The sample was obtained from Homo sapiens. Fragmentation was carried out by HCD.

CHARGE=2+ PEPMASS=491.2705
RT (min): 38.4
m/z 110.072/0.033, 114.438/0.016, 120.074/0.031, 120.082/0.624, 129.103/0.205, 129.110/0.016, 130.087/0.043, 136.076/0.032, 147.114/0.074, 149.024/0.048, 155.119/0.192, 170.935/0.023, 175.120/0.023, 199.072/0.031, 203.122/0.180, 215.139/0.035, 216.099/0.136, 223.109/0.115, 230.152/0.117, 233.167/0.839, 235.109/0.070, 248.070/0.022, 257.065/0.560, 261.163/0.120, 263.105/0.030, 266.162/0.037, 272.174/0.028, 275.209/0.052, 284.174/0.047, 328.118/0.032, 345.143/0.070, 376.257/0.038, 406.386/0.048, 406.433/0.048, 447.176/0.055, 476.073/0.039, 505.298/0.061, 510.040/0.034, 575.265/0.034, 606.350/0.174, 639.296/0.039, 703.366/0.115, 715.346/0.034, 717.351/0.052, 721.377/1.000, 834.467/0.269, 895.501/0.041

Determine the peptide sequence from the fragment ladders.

Converting the precursor at m/z 491.2705 (2+) to neutral mass gives 980.526 Da.

y series read C-terminus first; origin at water plus a proton (19.018):
y1 147.114: +128.096 = K
y2 275.209: +128.095 = K
y3 376.257: +101.048 = T
y4 505.298: +129.041 = E
y5 606.350: +101.052 = T
y6 721.377: +115.027 = D
y7 834.467: +113.090 = L/I
Mass difference, last y ion to MH+: 147.07 = F

The peptide comes out as FIDTETKK, calculated mass 980.518 Da. The mass differences alone cannot distinguish L from I.

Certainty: secure
Peak annotations: 120.082 = Imm-F, 129.103 = y1-H2O, 130.087 = y1-NH3, 147.114 = y1, 230.152 = internal TK, 233.167 = a2, 261.163 = b2, 275.209 = y2, 376.257 = y3, 447.176 = internal DTET, 505.298 = y4, 606.350 = y5, 703.366 = y6-H2O, 721.377 = y6, 834.467 = y7